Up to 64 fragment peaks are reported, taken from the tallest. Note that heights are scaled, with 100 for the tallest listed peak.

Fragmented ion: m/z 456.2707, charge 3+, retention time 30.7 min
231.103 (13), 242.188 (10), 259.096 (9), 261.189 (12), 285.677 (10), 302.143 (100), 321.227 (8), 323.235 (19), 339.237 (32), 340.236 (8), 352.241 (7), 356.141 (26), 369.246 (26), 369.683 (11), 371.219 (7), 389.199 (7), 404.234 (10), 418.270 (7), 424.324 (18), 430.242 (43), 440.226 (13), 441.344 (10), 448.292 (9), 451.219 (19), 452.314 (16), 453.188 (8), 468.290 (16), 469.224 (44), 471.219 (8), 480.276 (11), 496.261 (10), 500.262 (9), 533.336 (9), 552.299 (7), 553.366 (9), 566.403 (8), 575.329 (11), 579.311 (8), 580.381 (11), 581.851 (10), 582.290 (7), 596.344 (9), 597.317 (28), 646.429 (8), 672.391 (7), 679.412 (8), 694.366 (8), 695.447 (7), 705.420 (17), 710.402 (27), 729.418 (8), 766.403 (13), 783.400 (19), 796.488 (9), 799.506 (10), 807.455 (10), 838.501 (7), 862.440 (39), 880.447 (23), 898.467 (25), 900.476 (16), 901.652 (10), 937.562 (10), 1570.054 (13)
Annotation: 302.14: y2, 469.22: int(IPEE), 430.24: y3, 339.24: b3-NH3, 597.32: int(PEELK), 356.14: int(PEE), 898.47: y7, 880.45: y7-H2O, 783.40: y6-H2O, 452.31: b4-NH3, 937.56: b8, 404.23: b7-NH3++, 581.85: b10++, 807.46: b7-NH3, 533.34: b9++, 694.37: int(PEELKP), 340.24: b3-NH3 isotope, 566.40: b5, 672.39: y5, 695.45: b6
Proposed peptide: KVKIPEELKPW [99%]
Error: -8.6 ppm; Stretches of unproven order: K1-I4, E7-L8

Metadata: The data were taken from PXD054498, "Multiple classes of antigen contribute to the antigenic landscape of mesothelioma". The sample was taken from Homo sapiens. Sample details: material: pleural effusion cells; clinical group: epithelioid malignant pleural mesothelioma; extract: HLA class I peptides (W6/32 immunoprecipitation). Protease treatment was omitted before the peptides were measured. Acquisition instrument: Bruker Daltonics timsTOF series.